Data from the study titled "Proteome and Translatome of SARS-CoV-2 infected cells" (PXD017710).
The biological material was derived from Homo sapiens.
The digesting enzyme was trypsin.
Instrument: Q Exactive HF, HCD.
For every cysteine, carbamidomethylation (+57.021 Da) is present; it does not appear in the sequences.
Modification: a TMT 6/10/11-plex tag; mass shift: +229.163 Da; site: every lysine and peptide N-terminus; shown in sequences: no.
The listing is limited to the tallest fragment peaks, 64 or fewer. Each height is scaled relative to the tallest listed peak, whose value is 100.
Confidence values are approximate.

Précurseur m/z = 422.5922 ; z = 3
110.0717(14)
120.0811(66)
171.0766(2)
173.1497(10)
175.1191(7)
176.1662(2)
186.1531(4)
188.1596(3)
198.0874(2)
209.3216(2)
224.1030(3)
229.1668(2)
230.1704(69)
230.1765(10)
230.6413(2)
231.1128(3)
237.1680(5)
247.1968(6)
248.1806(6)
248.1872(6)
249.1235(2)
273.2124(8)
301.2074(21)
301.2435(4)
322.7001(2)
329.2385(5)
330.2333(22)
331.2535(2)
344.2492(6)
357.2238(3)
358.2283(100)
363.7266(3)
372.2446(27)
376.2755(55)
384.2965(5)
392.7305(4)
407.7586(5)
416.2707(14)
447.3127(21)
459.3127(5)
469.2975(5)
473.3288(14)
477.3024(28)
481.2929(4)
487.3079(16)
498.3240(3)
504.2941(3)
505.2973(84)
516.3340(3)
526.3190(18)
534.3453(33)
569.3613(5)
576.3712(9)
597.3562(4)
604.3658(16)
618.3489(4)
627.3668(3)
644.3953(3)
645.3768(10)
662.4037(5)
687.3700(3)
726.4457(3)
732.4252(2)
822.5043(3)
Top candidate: QFVQSAK
Assignment confidence: very high
PTMs: only the fixed ones
Formula: C52[13C]8H98N12[15N]2O15
Calculated monoisotopic mass: 1264.7545 Da
Precursor mass error: +0.2 ppm
Matched intensity: 64%
Cleavages seen: 6 of 6
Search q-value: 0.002
Organism: Homo sapiens
Residues the ladder does not order: none
Labelled peaks: 358.2283 is b1, 505.2973 is b2, 230.1704 is whole tag, 120.0811 is imm F, 376.2755 is y1, 534.3453 is y3, 477.3024 is a2, 330.2333 is a1, 447.3127 is y2, 604.3658 is b3, 645.3768 is y4-NH3, 576.3712 is a3, 662.4037 is y4, 644.3953 is y4-H2O, 516.3340 is y3-H2O, 732.4252 is b4, 322.7001 is y4-H2O^2+